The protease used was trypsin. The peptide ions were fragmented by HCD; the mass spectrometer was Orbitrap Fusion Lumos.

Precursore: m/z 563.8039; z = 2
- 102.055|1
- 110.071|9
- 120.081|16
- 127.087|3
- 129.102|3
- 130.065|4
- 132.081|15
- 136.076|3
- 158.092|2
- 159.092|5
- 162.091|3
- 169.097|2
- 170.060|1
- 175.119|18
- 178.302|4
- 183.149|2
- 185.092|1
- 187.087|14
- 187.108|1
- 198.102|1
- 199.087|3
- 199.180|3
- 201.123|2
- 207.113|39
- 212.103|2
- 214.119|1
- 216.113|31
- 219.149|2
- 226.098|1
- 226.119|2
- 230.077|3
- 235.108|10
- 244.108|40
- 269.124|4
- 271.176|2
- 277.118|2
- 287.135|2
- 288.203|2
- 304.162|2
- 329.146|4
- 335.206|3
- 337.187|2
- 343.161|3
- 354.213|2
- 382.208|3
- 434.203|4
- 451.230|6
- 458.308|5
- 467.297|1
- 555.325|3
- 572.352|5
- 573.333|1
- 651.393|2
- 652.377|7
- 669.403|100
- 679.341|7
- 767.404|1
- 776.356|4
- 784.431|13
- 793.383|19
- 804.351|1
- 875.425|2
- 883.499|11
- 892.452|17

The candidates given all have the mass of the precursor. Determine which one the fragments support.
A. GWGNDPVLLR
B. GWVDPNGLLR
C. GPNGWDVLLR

Answer: B
Series b and y, matched ions: 4 for A, 9 for B and 3 for C.

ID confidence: 99%
Peak identities: y6 669.403 | b2 244.108 | a2 216.113 | y1 175.119 | y7 784.431 | y8 883.499 | y6-NH3 652.377 | imm(W) 159.092 | y4 458.308 | y5 572.352 | int PNG 269.124 | y6++ 335.206 | int PNGL 382.208 | y5-NH3 555.325 | y1-NH3 158.092 | int PN 212.103 | y2 288.203 | y2-NH3 271.176 | y7-NH3 767.404 | b2-H2O 226.098